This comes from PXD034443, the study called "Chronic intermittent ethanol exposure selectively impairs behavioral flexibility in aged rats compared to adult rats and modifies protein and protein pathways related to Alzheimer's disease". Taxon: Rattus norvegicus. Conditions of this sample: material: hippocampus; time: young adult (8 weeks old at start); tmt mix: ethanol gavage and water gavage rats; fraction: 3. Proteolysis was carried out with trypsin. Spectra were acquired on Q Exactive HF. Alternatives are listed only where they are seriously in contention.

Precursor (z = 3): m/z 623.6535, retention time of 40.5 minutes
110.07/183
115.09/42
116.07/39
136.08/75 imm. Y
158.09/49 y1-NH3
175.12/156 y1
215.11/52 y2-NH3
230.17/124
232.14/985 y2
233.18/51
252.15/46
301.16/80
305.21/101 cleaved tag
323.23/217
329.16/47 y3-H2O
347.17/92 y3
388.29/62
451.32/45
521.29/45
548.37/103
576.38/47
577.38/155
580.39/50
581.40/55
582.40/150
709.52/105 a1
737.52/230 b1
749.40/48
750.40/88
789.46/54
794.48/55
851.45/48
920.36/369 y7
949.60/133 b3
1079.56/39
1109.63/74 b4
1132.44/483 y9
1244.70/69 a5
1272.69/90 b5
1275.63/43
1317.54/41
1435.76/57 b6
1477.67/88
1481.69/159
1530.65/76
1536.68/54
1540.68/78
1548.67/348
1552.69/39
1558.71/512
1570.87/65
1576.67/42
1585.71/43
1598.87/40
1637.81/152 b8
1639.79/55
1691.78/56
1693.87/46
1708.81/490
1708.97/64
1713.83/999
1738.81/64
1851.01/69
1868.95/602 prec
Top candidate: [TMTpro]-K[TMTpro]PDC[Carbamidomethyl]YYSN[Deamidated]GR
Estimated confidence: high
Elemental formula: C69[13C]14H127N17[15N]4O25S
Calculated mass: 1867.9384 Da
Precursor error: +0.2 ppm
Explained intensity: 43%
Bond coverage: 8 of 9
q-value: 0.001
Source protein: Carboxypeptidase M (Cpm, A6IGT0)
Protein positions: 135-144
Protein's organism: Rattus norvegicus
Observed mass: 1867.939 Da
Stretches of unproven order: P2-D3